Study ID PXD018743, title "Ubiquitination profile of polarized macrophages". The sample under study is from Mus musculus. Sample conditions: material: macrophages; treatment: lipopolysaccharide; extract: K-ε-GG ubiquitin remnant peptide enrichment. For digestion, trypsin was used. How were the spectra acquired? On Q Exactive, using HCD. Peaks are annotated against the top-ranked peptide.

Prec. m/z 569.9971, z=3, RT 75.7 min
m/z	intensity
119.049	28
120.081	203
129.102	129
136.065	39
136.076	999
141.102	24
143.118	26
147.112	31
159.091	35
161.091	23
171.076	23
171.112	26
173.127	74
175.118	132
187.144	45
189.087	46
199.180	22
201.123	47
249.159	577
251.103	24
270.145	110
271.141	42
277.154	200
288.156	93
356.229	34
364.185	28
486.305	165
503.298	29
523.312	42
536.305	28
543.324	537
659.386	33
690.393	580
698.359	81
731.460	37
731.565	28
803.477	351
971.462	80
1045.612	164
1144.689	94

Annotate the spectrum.
175.118 y1 +R, 486.305 y4 +PLT, 543.324 y5 +G, 690.393 y6 +F, 803.477 y7 +L, 1045.612 y8 +K[GG], 523.312 y8++, 1144.689 y9 +V, 277.154 b2 +YL, 249.159 a2, 161.091 internal-TS-CO, 171.076 internal-TS-H2O, 189.087 internal-TS, 270.145 internal-TSV-H2O, 288.156 internal-TSV, 356.229 internal-K[GG]L, 503.298 internal-K[GG]LF, 120.081 immonium F, 136.076 immonium Y

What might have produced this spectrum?
YLTSVVK[GG]LFGPLTR (confident)

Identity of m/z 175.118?
Identity of m/z 175.118: y1 - the last residue (R), charge 1+.

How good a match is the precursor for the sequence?
Theory gives m/z 569.9979; the error is then -1.4 ppm.

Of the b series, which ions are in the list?
b2.

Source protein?
Cytochrome b-245 light chain (Cyba, Q61462), residues 72 to 85.